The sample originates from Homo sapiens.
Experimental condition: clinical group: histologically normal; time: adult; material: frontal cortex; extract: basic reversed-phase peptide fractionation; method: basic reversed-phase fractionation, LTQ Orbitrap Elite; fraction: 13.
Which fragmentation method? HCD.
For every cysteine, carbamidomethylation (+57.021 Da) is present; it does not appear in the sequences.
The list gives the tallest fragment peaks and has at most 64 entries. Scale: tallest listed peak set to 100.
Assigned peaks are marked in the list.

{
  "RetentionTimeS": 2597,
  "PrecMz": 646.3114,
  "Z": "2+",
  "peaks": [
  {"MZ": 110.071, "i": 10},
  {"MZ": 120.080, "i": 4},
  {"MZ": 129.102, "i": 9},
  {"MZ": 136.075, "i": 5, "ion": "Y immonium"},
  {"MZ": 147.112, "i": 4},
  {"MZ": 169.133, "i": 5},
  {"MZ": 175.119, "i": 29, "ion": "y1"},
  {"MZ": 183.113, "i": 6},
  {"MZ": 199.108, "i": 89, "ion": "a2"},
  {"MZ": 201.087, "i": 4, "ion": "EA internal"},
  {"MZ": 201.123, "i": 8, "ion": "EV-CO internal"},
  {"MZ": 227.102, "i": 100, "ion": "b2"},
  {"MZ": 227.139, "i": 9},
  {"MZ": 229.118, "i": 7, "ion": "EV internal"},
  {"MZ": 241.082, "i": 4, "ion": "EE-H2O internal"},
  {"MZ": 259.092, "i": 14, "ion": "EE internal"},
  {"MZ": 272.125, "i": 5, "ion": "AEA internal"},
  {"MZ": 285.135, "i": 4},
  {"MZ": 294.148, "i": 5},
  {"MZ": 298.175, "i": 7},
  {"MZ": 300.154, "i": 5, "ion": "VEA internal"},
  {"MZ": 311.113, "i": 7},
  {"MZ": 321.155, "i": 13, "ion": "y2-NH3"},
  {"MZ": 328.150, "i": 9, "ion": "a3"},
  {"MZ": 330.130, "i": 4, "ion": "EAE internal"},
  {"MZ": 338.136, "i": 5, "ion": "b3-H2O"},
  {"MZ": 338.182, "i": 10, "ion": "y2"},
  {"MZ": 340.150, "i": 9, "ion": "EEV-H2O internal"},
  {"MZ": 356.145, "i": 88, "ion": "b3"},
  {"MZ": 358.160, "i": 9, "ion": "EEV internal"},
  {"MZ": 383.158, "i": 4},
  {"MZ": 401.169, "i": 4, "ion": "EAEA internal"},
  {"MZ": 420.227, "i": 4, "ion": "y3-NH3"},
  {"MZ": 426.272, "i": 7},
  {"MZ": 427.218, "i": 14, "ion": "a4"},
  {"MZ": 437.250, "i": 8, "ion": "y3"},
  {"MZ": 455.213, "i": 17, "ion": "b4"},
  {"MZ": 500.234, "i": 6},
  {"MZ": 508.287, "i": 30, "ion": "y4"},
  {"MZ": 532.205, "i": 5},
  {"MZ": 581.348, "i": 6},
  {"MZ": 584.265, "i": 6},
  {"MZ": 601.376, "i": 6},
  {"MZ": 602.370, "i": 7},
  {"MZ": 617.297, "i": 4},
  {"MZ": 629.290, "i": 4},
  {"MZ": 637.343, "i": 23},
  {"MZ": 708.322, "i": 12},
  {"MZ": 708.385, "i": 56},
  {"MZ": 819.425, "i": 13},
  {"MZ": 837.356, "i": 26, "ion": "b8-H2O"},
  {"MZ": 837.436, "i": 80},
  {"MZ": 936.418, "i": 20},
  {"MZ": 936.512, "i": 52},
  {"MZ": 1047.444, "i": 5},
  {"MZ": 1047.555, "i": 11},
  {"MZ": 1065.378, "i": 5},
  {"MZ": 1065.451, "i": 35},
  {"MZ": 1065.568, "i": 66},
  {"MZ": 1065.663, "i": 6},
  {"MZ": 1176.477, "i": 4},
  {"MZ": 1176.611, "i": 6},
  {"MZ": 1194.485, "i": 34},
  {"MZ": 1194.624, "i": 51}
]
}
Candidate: PEEVEAEAVYR (99%)
Monoisotopic mass: 1290.6092 Da
Precursor mass error: -0.7 ppm
Source protein: Dihydropyrimidinase-related protein 4 (DPYSL4, O14531)
Organism: Homo sapiens
Measured neutral mass: 1290.608 Da